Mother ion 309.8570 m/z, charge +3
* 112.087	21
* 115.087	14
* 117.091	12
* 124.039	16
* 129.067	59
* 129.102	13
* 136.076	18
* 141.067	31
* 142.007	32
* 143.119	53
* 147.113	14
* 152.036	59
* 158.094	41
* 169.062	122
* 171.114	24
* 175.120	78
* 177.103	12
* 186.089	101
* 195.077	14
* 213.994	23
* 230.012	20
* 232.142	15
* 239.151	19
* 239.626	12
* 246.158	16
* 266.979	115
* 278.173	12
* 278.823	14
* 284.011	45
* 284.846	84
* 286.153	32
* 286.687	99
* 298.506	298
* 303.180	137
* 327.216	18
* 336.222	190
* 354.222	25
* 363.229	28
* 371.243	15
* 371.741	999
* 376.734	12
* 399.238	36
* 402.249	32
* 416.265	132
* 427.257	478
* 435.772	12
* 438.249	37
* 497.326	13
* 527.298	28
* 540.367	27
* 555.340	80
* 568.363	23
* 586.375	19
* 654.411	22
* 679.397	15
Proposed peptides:
1. GQAVRLGAR | 99%
Formula: C38H70N16O11; Monoisotopic mass: 926.5410 Da; Precursor error: +8.8 ppm; Explained intensity: 71%; From protein: Kelch domain-containing protein 9 (KLHDC9, Q8NEP7); Location: 66-74; Protein's organism: Homo sapiens; Precursor neutral mass: 926.549 Da; Order not fixed by the main ion series: none
Peak assignments:
* 175.120 = y1
* 246.158 = y2
* 303.180 = y3
* 416.265 = y4
* 286.687 = y5^2+
* 336.222 = y6^2+
* 371.741 = y7^2+
* 435.772 = y8^2+
* 186.089 = b2
* 286.153 = y3-NH3
* 399.238 = y4-NH3
* 555.340 = y5-NH3
* 278.173 = y5-NH3^2+
* 654.411 = y6-NH3
* 363.229 = y7-NH3^2+
* 427.257 = y8-NH3^2+
* 169.062 = b2-NH3
* 158.094 = a2
* 129.067 = int(GA)
* 143.119 = int(AV-CO)
* 171.114 = int(AV)
* 327.216 = int(AVR)
* 112.087 = imm R-NH3

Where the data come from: Organism(s): Homo sapiens. Proteolytic enzyme: trypsin. Frag. method: HCD.